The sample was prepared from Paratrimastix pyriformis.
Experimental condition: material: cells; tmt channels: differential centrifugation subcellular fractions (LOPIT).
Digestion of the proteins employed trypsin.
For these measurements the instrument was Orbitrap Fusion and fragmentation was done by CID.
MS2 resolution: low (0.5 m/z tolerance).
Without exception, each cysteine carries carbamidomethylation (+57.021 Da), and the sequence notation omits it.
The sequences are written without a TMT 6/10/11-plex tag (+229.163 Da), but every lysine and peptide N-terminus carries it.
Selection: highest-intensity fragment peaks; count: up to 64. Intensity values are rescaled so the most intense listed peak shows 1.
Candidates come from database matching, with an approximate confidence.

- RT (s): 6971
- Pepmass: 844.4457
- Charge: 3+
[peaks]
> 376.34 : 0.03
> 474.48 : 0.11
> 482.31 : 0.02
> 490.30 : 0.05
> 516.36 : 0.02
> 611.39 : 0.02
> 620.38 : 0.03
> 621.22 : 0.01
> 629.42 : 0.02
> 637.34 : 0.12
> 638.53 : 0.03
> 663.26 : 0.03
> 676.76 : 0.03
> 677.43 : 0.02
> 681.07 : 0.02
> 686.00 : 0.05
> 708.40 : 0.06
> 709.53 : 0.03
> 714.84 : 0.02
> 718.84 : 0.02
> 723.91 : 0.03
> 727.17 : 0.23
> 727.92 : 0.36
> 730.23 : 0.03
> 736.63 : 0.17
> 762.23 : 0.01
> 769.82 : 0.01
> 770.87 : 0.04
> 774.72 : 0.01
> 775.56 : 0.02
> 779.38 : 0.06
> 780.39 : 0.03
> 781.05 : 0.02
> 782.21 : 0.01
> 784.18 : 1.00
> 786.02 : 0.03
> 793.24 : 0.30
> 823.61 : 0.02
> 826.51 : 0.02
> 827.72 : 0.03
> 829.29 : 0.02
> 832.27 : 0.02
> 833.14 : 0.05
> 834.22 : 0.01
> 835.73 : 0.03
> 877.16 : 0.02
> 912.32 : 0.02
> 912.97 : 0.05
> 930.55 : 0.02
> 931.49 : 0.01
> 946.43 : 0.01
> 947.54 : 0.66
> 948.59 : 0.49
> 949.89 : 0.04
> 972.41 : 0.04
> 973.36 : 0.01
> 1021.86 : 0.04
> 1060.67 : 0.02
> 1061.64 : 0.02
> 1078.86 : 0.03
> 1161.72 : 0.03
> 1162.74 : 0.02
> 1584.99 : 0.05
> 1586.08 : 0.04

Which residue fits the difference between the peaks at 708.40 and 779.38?
They sit 70.98 apart, and that matches alanine (A) (residue mass 71.04).

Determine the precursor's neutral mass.
2530.315 Da = 3 × (m/z − 1.00728).

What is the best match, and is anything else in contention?
DHPDYDPSTLTIPAAAFNK (99%)

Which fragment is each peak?
376.34 [y(1)] | 474.48 [y(7)++] | 482.31 [b(2)] | 490.30 [y(2)] | 637.34 [y(3)] | 638.53 [y(3) isotope] | 676.76 [b(10)-H2O++] | 686.00 [b(10)++] | 708.40 [y(4)] | 709.53 [y(4) isotope] | 727.17 [b(11)-H2O++] | 736.63 [b(11)++] | 779.38 [y(5)] | 784.18 [b(12)-H2O++] | 793.24 [b(12)++] | 930.55 [y(7)-NH3] | 931.49 [y(7)-NH3 isotope] | 947.54 [y(7)] | 948.59 [y(7) isotope] | 972.41 [b(6)] | 973.36 [b(6) isotope] | 1060.67 [y(8)] | 1161.72 [y(9)] | 1162.74 [y(9) isotope]

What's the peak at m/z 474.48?
It is y(7)++ at m/z 474.48: the last 7 residues (PAAAFNK), charge 2+.